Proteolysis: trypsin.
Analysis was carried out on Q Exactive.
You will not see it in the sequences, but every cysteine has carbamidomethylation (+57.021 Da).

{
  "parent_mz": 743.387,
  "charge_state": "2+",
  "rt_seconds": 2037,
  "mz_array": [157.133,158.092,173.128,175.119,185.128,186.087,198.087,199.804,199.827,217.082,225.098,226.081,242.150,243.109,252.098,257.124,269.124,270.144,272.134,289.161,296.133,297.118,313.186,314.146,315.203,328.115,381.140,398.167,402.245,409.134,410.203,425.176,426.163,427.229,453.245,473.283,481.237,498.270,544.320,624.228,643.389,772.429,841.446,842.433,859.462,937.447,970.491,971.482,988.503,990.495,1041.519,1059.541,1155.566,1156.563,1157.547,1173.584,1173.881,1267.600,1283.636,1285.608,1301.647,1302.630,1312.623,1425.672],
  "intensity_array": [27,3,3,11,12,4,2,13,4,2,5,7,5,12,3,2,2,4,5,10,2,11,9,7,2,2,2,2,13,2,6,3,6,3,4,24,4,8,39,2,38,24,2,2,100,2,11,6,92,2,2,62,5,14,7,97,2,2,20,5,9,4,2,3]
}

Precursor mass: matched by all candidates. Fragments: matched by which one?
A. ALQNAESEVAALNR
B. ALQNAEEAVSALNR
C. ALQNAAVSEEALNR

Candidate A. Matching b and y ions: 16 for A, 13 for B and 12 for C.

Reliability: 0.99
Assigned peaks: 859.462 is y8, 1173.584 is y11, 988.503 is y9, 1059.541 is y10, 544.320 is y5, 643.389 is y6, 157.133 is a2, 473.283 is y4, 772.429 is y7, 1283.636 is y12-H2O, 1156.563 is y11-NH3, 402.245 is y3, 185.128 is b2, 243.109 is int QN, 970.491 is y9-H2O, 175.119 is y1, 289.161 is y2, 1301.647 is y12, 313.186 is b3, 498.270 is b5, 314.146 is int QNA, 410.203 is b4-NH3, 971.482 is y9-NH3, 272.134 is y2-NH3, 242.150 is int LQ, 1155.566 is y11-H2O, 481.237 is b5-NH3, 186.087 is int NA, 427.229 is b4, 158.092 is y1-NH3, 842.433 is y8-NH3, 841.446 is y8-H2O, 217.082 is int ES